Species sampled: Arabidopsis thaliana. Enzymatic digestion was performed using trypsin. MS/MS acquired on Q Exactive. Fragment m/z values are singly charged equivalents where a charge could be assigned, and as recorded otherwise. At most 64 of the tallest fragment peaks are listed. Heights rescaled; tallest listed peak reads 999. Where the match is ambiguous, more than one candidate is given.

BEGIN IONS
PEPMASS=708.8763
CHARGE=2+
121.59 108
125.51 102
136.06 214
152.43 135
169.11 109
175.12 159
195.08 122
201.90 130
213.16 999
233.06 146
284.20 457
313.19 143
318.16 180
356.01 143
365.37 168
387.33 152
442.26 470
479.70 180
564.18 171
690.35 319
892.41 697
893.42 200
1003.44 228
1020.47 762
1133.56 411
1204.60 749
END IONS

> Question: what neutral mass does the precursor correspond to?
1415.738 Da. Working: subtract the proton mass 1.00728 from the m/z, then multiply by 2.

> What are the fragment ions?
175.12 y1; 213.16 b2; 284.20 b3; 313.19 internal ALQ; 690.35 y6; 892.41 y8; 1003.44 y9-NH3; 1020.47 y9; 1133.56 y10; 1204.60 y11

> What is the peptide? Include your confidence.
{"VLALQSDNSTVNR": "99%"}

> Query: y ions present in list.
y1, y6, y8, y9, y10 and y11.

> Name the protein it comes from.
Glutamine synthetase, chloroplastic/mitochondrial (GLN2, Q43127), residues 49 to 61 (not unique: other genes encoding it, 2).

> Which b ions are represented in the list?
b2 and b3.